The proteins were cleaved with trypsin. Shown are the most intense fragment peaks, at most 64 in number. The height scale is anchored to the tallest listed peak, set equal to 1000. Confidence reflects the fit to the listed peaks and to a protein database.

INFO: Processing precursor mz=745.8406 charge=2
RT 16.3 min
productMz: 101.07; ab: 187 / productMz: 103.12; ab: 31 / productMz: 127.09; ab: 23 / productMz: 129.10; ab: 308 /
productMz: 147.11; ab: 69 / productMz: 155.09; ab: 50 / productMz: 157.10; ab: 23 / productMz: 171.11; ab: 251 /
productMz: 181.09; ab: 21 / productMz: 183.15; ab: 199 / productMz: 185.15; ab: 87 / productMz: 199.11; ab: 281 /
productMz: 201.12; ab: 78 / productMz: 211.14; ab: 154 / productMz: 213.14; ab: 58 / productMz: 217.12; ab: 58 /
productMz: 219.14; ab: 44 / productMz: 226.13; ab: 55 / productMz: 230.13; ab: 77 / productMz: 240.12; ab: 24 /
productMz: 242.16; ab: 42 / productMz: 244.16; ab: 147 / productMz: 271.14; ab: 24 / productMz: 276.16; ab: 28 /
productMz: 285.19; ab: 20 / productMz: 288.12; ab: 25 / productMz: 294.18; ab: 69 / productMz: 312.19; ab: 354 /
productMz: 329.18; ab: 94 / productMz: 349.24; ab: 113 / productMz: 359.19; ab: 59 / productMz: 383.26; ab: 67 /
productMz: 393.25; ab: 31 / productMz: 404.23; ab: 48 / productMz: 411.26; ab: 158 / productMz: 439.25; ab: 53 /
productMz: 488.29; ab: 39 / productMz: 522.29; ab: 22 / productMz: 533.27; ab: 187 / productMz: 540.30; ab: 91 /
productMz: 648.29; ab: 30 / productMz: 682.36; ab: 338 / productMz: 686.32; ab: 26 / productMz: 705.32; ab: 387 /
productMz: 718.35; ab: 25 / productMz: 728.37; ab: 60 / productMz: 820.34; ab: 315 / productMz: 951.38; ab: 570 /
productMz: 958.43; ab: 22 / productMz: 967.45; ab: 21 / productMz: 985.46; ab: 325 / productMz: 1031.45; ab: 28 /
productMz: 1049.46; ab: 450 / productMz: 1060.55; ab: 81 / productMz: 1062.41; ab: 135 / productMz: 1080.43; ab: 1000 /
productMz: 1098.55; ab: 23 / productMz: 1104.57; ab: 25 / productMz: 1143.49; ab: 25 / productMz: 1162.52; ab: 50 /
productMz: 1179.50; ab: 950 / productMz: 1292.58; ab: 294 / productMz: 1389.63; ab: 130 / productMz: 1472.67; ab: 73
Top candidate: TPIVEMDGDEQTR [99%]
Molecular formula: C60H99N17O25S | Theoretical neutral mass: 1489.6719 Da | Intensity explained: 62% | Backbone bonds with an ion: 10 of 12 | Observed mass: 1489.667 Da | Stretches of unproven order: Q11-R13
Fragment annotation:
ion	m/z
y3	404.23
y4	533.27
y5	648.29
y6	705.32
y7	820.34
y8	951.38
y9	1080.43
y10	1179.50
y11	1292.58
y12	1389.63
b2	199.11
b3	312.19
b4	411.26
b5	540.30
y9-H2O	1062.41
y12-H2O²⁺	686.32
b3-H2O	294.18
b4-H2O	393.25
b5-H2O	522.29
a2	171.11
internal PI	211.14
Imm-Q	101.07